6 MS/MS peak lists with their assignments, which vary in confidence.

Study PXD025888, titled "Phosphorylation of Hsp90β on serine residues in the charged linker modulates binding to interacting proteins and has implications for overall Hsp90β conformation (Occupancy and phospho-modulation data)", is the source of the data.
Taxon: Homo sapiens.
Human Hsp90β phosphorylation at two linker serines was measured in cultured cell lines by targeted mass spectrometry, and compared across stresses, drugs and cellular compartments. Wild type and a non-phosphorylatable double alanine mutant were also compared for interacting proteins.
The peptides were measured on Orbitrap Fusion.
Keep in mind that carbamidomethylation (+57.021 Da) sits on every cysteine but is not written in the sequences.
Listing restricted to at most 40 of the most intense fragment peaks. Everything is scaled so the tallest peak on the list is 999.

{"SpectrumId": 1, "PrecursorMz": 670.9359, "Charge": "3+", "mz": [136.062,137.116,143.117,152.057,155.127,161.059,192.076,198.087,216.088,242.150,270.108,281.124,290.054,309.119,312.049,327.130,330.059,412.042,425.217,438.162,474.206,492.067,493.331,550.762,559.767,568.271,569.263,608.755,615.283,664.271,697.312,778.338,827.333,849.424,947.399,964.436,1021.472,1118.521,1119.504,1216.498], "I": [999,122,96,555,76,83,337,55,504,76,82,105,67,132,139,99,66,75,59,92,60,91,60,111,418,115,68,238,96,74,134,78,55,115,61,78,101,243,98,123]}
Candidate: not identified

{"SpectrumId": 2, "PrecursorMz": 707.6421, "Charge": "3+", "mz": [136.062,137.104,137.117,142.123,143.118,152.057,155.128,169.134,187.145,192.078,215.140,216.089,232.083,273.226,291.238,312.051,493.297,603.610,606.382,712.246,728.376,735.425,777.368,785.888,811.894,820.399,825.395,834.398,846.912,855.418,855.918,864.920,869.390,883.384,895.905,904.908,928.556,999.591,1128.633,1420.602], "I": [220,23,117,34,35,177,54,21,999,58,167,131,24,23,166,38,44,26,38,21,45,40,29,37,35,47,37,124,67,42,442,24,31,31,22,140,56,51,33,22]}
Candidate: TIAS[Phospho]DS[Phospho]EEEAGK[Label:13C(6)15N(2)]ELSDK[Label:13C(6)15N(2)]K[Label:13C(6)15N(2)], probability 0.99
Modified residues: phosphorylation on S4, phosphorylation on S6, a heavy SILAC label on K12, a heavy SILAC label on K17 and a heavy SILAC label on K18
Chemical formula: C61[13C]18H135N15[15N]6O41P2
Organism: Homo sapiens
Stretches of unproven order: T1-I2, A3-D5, S6-E8, G11-K12, S15-D16
Labelled peaks: y(1)-H2O 137.117; y(1) 155.128; a(2) 187.145; b(2) 215.140; y(2)-H2O 273.226; y(2) 291.238; y(4) 493.297; y(5) 606.382; y(13)-H3PO4++ 728.376; y(6) 735.425; y(13)++ 777.368; y(14)-H3PO4++ 785.888; y(15)-H3PO4++ 869.390; y(16)-H3PO4++ 904.908; y(8) 928.556; y(9) 999.591; y(10) 1128.633

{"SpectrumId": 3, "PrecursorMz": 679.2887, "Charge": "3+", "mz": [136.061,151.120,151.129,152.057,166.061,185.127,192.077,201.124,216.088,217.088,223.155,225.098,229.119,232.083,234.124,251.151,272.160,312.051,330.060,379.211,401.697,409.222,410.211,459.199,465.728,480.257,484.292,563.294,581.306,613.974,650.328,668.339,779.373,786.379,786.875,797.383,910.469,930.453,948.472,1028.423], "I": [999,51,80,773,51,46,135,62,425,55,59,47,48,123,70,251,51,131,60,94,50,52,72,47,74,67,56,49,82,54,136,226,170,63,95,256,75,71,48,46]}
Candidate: LHQLS[Phospho]GS[Phospho]DQLESTAHSR[Label:13C(6)15N(4)], probability 0.98
Modified residues: phosphorylation on S5, phosphorylation on S7 and a heavy SILAC label on R17
Chemical formula: C70[13C]6H126N22[15N]4O35P2
Organism: Homo sapiens
Stretches of unproven order: L1-H2, L4-Q9
Labelled peaks: y(1) 185.127; a(2) 223.155; b(2) 251.151; y(2) 272.160; b(3) 379.211; y(3) 409.222; y(4) 480.257; y(5)-H2O 563.294; y(5) 581.306; y(6)-H2O 650.328; y(6) 668.339; y(7)-H2O 779.373; y(7) 797.383; y(8) 910.469; b(9)-H3PO4 1028.423

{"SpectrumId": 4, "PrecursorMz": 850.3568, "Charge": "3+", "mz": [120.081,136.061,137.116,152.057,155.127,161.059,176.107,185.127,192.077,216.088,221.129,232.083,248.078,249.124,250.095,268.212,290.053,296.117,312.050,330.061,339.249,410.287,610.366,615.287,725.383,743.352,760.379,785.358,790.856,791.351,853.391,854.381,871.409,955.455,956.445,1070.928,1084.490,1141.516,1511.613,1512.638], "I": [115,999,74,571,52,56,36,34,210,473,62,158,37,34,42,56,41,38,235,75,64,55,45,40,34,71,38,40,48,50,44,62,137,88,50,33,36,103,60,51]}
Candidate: FTDK[Label:13C(6)15N(2)]DQQPS[Phospho]GSEGEDDDAEAALK[Label:13C(6)15N(2)], probability 0.50; else FTDK[Label:13C(6)15N(2)]DQQPSGS[Phospho]EGEDDDAEAALK[Label:13C(6)15N(2)], probability 0.50
Organism: Homo sapiens
Labelled peaks (first sequence): imm F 120.081; y(1)-H2O 137.116; y(1) 155.127; a(2) 221.129; b(2) 249.124; y(2) 268.212; y(3) 339.249; y(4) 410.287; y(6) 610.366; b(5) 615.287; b(6) 743.352; b(7)-H2O 853.391; b(7)-NH3 854.381; b(7) 871.409; y(9) 955.455; y(9) isotope 956.445; y(10) 1084.490; y(11) 1141.516

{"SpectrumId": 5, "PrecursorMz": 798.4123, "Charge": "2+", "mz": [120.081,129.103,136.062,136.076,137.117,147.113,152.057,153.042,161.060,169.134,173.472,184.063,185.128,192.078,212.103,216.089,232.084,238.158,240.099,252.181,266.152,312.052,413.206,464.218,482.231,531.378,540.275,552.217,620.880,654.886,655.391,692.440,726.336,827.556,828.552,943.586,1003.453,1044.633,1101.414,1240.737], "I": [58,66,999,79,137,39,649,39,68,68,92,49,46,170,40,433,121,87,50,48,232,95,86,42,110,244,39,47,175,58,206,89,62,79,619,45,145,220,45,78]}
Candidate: unknown

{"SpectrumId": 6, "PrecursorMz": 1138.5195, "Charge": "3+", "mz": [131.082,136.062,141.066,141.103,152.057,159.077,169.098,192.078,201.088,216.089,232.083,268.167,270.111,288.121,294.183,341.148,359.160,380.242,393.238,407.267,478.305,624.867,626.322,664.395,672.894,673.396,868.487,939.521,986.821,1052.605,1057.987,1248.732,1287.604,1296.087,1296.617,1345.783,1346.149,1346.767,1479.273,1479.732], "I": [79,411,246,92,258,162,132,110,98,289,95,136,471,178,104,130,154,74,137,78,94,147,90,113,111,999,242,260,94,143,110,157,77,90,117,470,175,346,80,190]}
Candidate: no peptide assigned